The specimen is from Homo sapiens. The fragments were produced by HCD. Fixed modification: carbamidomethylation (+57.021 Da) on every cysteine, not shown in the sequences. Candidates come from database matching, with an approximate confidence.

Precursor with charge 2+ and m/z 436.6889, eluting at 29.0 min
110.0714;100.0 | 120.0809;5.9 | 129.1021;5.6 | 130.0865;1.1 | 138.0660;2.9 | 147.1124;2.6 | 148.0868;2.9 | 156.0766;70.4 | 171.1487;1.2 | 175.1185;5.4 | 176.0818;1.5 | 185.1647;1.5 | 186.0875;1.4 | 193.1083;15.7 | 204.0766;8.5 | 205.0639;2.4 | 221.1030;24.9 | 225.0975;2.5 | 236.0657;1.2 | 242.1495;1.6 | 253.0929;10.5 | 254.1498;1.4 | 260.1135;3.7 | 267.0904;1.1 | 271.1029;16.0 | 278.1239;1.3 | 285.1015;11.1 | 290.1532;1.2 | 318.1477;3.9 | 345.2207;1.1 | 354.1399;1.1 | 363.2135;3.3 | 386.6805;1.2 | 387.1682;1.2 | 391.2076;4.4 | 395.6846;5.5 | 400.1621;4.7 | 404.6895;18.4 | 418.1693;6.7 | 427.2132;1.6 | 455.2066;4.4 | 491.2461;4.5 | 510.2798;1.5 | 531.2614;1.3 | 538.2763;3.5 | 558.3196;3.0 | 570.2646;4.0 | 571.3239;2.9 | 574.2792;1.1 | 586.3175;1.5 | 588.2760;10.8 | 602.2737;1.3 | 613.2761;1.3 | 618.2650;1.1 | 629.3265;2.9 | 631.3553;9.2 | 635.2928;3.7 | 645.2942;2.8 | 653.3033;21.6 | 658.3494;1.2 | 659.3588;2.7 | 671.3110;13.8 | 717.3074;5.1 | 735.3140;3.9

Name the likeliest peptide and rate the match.
HM[+15.9949]GLFDH (99%)

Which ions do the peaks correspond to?
H immonium (110.0714), y1 (156.0766), b2-CH4SO (221.1030), b6-CH4SO (653.3033), prec-CH4SO(2+) (404.6895), y2 (271.1029), y6-CH4SO (671.3110), b2 (285.1015), y5 (588.2760), y2-H2O (253.0929), y3 (418.1693), F immonium (120.0809), b6 (717.3074), y3-H2O (400.1621), b4 (455.2066), b4-CH4SO (391.2076), y5-H2O (570.2646), y6 (735.3140), internal M[+15.9949]GL (318.1477), b5-CH4SO (538.2763), y1-H2O (138.0660), internal M[+15.9949]G (205.0639), a4 (427.2132), y4 (531.2614), b3-CH4SO (278.1239), b5 (602.2737), b2-H2O (267.0904), a5 (574.2792)